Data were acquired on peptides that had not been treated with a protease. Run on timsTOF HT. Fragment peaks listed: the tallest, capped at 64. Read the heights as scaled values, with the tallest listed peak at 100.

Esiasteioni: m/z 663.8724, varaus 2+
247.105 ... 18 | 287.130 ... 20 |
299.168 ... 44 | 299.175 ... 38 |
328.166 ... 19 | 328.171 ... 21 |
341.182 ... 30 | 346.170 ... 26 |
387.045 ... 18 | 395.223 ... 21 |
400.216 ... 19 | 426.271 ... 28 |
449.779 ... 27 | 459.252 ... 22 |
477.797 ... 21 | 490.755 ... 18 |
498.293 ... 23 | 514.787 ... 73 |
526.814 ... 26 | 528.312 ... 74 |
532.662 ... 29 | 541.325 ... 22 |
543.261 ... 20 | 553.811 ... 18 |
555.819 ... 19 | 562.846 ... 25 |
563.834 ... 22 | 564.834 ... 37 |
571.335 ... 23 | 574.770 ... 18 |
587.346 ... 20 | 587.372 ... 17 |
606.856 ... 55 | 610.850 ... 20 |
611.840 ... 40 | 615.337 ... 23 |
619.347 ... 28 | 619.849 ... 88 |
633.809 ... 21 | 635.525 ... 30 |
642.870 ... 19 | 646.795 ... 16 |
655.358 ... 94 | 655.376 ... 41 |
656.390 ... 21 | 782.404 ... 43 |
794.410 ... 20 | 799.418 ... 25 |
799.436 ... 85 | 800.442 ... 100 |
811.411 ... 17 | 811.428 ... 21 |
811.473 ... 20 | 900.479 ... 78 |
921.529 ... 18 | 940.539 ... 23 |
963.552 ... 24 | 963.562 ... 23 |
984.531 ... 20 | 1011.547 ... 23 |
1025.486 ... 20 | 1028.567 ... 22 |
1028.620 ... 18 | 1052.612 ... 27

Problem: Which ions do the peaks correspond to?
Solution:
346.170 → y3
459.252 → y4
587.346 → y5
799.436 → y7
400.216 → y7++
900.479 → y8
1028.567 → y9
514.787 → y9++
571.335 → y10++
606.856 → y11++
299.168 → b3
528.312 → b5
619.347 → b11++
782.404 → y7-NH3
1011.547 → y9-NH3
963.562 → b9-H2O
655.358 → p-NH3++
341.182 → PDK internal

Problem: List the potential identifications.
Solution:
  NALKTPDKLQQA | 99%

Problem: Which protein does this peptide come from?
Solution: Chymotrypsinogen B (Ctrb1, Q9CR35), residues 165 to 176; the same sequence is also encoded elsewhere (other genes: 1).

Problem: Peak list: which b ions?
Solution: b3, b5 and b11.

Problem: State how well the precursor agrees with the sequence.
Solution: The error is -0.1 ppm, given a calculated m/z of 663.8724.